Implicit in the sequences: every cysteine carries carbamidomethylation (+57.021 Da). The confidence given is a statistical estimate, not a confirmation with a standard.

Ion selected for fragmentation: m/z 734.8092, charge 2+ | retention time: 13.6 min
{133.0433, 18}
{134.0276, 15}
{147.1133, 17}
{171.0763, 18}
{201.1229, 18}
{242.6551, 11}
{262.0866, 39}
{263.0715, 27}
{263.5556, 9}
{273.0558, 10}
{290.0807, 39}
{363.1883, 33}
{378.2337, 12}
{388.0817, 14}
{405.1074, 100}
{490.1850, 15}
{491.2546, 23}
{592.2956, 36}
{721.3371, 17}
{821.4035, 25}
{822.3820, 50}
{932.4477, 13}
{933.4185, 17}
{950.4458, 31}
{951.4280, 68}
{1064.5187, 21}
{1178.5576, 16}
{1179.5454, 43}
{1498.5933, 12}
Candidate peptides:
#1 CEDLETQ(deam)TQSEK: 98%
Modified residues: deamidation on Q7
Elemental formula: C57H93N15O28S
Monoisotopic mass: 1467.6035 Da
Precursor error: +0.2 ppm
Share of listed intensity explained: 65%
Bond coverage: 8 of 11
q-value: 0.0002
Species: Homo sapiens
Order taken from the database: C1-E2, T8-Q9, S10-E11
Fragment matches: 133.0433 a(1) | 147.1133 y(1) | 262.0866 a(2) | 290.0807 b(2) | 363.1883 y(3) | 405.1074 b(3) | 592.2956 y(5) | 721.3371 y(6) | 822.3820 y(7) | 933.4185 y(8)-H2O | 951.4280 y(8) | 1064.5187 y(9) | 1179.5454 y(10)

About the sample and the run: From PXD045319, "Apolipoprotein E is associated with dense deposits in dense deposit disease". Organism: Homo sapiens. Conditions of this sample: material: laser-microdissected glomeruli (FFPE kidney biopsy). The proteins had been digested by trypsin.